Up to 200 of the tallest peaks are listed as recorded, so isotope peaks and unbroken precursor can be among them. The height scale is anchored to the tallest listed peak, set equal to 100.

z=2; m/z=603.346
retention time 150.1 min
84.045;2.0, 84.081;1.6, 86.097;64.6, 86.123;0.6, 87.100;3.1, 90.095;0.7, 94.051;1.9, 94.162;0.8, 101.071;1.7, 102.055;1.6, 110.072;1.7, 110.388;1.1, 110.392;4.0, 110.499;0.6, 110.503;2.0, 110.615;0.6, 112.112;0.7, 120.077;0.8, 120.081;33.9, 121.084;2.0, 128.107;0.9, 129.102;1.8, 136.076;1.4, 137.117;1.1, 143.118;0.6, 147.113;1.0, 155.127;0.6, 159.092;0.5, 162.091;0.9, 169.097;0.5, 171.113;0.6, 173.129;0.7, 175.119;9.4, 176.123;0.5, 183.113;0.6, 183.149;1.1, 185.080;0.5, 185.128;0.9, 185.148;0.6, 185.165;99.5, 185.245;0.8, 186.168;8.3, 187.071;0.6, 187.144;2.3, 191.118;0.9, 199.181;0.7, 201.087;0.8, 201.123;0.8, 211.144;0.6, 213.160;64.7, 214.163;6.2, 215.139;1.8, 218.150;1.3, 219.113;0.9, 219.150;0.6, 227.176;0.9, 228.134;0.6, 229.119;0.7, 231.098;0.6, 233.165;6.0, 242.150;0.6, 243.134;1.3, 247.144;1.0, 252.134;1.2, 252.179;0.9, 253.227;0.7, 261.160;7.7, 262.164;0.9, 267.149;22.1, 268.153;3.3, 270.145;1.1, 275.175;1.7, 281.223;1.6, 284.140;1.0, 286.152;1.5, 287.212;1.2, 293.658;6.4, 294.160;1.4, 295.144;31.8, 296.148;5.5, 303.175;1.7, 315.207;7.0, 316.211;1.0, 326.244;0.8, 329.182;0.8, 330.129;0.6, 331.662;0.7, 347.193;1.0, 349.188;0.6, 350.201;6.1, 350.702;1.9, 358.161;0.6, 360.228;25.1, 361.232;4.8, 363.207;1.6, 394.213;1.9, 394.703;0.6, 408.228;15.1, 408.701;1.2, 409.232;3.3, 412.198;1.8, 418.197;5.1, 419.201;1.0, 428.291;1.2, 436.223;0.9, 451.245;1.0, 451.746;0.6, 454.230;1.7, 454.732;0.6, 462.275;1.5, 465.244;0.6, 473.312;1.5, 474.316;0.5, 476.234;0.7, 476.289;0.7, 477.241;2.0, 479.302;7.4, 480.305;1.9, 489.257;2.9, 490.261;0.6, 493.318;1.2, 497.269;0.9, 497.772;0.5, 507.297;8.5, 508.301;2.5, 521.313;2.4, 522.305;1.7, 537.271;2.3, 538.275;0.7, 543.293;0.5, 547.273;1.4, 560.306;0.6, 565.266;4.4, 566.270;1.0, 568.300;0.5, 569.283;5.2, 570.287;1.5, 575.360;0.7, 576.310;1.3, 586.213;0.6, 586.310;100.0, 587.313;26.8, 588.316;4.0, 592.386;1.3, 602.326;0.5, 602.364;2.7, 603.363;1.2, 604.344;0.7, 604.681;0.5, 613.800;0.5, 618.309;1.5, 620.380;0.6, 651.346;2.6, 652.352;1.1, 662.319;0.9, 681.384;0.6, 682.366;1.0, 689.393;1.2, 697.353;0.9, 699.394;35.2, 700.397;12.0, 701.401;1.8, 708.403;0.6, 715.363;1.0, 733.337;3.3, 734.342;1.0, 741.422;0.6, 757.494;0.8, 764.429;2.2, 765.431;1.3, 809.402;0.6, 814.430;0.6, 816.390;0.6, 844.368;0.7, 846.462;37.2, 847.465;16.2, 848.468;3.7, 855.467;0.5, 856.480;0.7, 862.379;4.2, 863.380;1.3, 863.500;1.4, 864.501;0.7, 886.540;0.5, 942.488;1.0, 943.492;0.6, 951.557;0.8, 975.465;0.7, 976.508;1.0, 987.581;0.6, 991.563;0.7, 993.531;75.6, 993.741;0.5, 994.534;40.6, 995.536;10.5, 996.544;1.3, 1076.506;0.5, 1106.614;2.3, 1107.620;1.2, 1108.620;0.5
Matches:
1. VIFFLPWQR, firm
Modified residues: none | Formula: C62H88N14O11 | Theoretical neutral mass: 1204.6757 Da | Backbone bonds with an ion: 8 of 8 | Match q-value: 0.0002 | Source protein: Glycerol-3-phosphate dehydrogenase (Gpo1, Q7K569) | Protein's organism: Drosophila melanogaster | Measured neutral mass: 1204.677 Da | Order taken from the database: none
Peaks accounted for: [(84.045, "imm Q-NH3"), (86.097, "imm L/I"), (87.100, "imm L/I iso1"), (101.071, "imm Q"), (120.081, "imm F"), (121.084, "imm F iso1"), (159.092, "imm W"), (175.119, "y1"), (176.123, "y1 iso1"), (183.149, "internal-LP-CO"), (185.165, "a2"), (186.168, "a2 iso1"), (211.144, "internal-LP"), (213.160, "b2"), (214.163, "b2 iso1"), (233.165, "internal-IF-CO"), (261.160, "internal-IF"), (262.164, "internal-IF iso1"), (267.149, "internal-FF-CO"), (268.153, "internal-FF-CO iso1"), (284.140, "internal-PW"), (286.152, "y2-NH3"), (293.658, "y4++"), (294.160, "y4++ iso1"), (295.144, "internal-FF"), (296.148, "internal-FF iso1"), (303.175, "y2"), (350.201, "y5++"), (350.702, "y5++ iso1"), (360.228, "b3"), (361.232, "b3 iso1"), (408.228, "internal-IFF"), (409.232, "internal-IFF iso1"), (412.198, "internal-PWQ"), (479.302, "a4"), (480.305, "a4 iso1"), (489.257, "y3"), (490.261, "y3 iso1"), (497.269, "y7++"), (497.772, "y7++ iso1"), (507.297, "b4"), (508.301, "b4 iso1"), (521.313, "internal-IFFL"), (568.300, "y4-H2O"), (569.283, "y4-NH3"), (570.287, "y4-NH3 iso1"), (586.310, "y4"), (587.313, "y4 iso1"), (588.316, "y4 iso2"), (592.386, "a5"), (620.380, "b5"), (682.366, "y5-NH3"), (699.394, "y5"), (700.397, "y5 iso1"), (701.401, "y5 iso2"), (846.462, "y6"), (847.465, "y6 iso1"), (848.468, "y6 iso2"), (976.508, "y7-NH3"), (993.531, "y7"), (994.534, "y7 iso1"), (995.536, "y7 iso2"), (996.544, "y7 iso3"), (1106.614, "y8"), (1107.620, "y8 iso1"), (1108.620, "y8 iso2")]

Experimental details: Organism: Drosophila melanogaster. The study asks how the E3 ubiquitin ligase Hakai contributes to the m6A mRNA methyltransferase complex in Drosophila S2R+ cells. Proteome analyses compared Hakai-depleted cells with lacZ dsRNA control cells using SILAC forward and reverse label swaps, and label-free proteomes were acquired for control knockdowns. Sample details: strain: S2R+; material: cells; silac mix: Hakai knockdown (heavy) vs lacZ control knockdown (light), forward. Proteins were subjected to digestion with trypsin. Instrument used: Q Exactive Plus. Fragmentation used: HCD.